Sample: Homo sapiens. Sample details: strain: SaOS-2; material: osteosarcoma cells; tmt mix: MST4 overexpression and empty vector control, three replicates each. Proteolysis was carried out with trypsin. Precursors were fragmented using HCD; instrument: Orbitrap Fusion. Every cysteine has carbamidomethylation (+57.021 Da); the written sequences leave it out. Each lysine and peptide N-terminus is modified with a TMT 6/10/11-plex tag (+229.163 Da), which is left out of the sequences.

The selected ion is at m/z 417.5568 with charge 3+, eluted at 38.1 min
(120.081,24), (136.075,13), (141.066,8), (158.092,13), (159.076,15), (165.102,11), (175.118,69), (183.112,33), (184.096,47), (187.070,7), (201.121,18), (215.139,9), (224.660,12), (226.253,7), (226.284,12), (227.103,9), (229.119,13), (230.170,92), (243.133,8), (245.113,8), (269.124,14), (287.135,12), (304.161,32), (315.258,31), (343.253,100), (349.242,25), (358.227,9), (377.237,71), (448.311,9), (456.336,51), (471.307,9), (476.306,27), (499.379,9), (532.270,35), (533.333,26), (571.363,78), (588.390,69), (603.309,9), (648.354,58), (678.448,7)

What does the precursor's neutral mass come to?
The neutral mass is 1249.649 Da, from (m/z − 1.00728) × 3.

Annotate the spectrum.
175.118 -> y1, 304.161 -> y2, 532.270 -> y4, 603.309 -> y5, 377.237 -> b1, 476.306 -> b2, 533.333 -> b3, 648.354 -> b4, 158.092 -> y1-NH3, 287.135 -> y2-NH3, 349.242 -> a1, 448.311 -> a2, 120.081 -> imm(F), 230.170 -> tag ion

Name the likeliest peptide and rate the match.
FVGDADLER [very high, 99%]